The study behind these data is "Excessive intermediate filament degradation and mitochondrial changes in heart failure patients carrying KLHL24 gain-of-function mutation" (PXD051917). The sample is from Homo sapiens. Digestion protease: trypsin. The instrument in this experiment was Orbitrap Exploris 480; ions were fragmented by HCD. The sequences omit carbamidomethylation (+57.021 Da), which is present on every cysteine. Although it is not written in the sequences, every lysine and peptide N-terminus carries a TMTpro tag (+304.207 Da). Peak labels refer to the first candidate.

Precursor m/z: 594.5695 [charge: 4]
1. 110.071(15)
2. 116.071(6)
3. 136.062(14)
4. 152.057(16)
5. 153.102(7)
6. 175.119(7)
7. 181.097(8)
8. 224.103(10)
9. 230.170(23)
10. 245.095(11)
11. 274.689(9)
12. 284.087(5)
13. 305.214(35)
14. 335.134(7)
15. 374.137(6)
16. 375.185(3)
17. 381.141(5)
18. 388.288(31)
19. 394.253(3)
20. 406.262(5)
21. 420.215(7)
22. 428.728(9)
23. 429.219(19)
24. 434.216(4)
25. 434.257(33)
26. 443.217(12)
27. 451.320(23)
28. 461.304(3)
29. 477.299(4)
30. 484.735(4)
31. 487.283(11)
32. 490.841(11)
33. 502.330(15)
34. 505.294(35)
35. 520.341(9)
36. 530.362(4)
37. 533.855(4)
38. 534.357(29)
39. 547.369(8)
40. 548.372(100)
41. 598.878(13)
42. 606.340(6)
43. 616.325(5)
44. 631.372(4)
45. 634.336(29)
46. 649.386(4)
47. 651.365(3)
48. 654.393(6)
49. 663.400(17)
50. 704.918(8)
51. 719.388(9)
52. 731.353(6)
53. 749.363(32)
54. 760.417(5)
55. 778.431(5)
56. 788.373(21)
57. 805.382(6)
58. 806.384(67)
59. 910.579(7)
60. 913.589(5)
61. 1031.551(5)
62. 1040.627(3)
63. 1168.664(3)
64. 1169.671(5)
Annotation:
* 451.32 = y1
* 548.37 = y2
* 274.69 = y2++
* 490.84 = y3++
* 534.36 = y4++
* 598.88 = y5++
* 663.40 = y6++
* 434.26 = b1
* 505.29 = b2
* 634.34 = b3
* 749.36 = b4
* 806.38 = b5
* 530.36 = y2-H2O
* 654.39 = y6-H2O++
* 487.28 = b2-H2O
* 616.33 = b3-H2O
* 731.35 = b4-H2O
* 788.37 = b5-H2O
* 406.26 = a1
* 477.30 = a2
* 606.34 = a3
* 245.10 = int PM(+15.99)
* 374.14 = int PM(+15.99)E
* 502.33 = int SK-H2O
* 520.34 = int SK
* 631.37 = int ESK-H2O
* 649.39 = int ESK
* 778.43 = int EESK
* 305.21 = cleaved tag
Peptide candidates:
- EAEDGPM(+15.99)EESKPK (0.55)
- EAEDGP(+15.99)MEESKPK (0.40)
The peaks do not settle the modification site.
Source protein: Troponin T, cardiac muscle (TNNT2, P45379)
Organism: Homo sapiens